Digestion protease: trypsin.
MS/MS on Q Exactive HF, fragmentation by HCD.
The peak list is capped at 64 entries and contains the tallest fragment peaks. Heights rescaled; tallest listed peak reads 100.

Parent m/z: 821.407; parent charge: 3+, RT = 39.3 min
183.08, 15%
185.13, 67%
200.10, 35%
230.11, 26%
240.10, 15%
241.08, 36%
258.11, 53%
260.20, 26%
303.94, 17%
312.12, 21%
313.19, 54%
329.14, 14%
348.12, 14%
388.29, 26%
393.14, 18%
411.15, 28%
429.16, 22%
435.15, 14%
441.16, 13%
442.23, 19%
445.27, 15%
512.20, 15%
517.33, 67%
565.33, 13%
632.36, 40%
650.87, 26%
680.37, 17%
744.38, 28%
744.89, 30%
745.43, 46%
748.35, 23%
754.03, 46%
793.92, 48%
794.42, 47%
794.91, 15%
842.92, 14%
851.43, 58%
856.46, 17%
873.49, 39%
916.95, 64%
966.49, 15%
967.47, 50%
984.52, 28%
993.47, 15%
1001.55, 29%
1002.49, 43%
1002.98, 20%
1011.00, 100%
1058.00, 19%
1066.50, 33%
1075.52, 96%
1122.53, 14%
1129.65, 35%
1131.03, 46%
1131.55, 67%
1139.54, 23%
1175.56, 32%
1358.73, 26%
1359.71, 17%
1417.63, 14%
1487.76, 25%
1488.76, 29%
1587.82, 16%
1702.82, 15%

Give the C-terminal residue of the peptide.
Lysine, written K.

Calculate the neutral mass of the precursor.
2461.199 Da. Working: subtract the proton mass 1.00728 from the m/z, then multiply by 3.

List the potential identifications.
#1 LAQESTMDVENDKQQLDEKLK (prob. 99%)

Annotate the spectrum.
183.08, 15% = ?
185.13, 67% = b2+
200.10, 35% = int. AQ
230.11, 26% = int. QE-CO
240.10, 15% = int. QE-H2O
241.08, 36% = ?
258.11, 53% = int. QE
260.20, 26% = y2+
303.94, 17% = ?
312.12, 21% = ?
313.19, 54% = b3+
329.14, 14% = int. AQE
348.12, 14% = int. TMD
388.29, 26% = y3+
393.14, 18% = ?
411.15, 28% = ?
429.16, 22% = ?
435.15, 14% = int. STMD
441.16, 13% = ?
442.23, 19% = b4+
445.27, 15% = ?
512.20, 15% = ?
517.33, 67% = y4+
565.33, 13% = y9++
632.36, 40% = y5+
650.87, 26% = ?
680.37, 17% = ?
744.38, 28% = y12++
744.89, 30% = y12++ 13C
745.43, 46% = ?
748.35, 23% = ?
754.03, 46% = ?
793.92, 48% = y13++
794.42, 47% = ?
794.91, 15% = ?
842.92, 14% = y14-NH3++
851.43, 58% = y14++
856.46, 17% = ?
873.49, 39% = y7+
916.95, 64% = y15++
966.49, 15% = ?
967.47, 50% = y16++
984.52, 28% = y8-NH3+
993.47, 15% = ?
1001.55, 29% = y8+
1002.49, 43% = y17-NH3++
1002.98, 20% = ?
1011.00, 100% = y17++
1058.00, 19% = ?
1066.50, 33% = y18-H2O++
1075.52, 96% = y18++
1122.53, 14% = ?
1129.65, 35% = y9+
1131.03, 46% = y19-NH3++
1131.55, 67% = ?
1139.54, 23% = y19++
1175.56, 32% = ?
1358.73, 26% = y11+
1359.71, 17% = ?
1417.63, 14% = ?
1487.76, 25% = y12+
1488.76, 29% = y12+ 13C
1587.82, 16% = ?
1702.82, 15% = ?

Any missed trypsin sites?
2, after K13 and K19.

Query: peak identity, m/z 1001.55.
The peak at m/z 1001.55 is the ion y8+, which here means the last 8 residues (QQLDEKLK), charge 1+.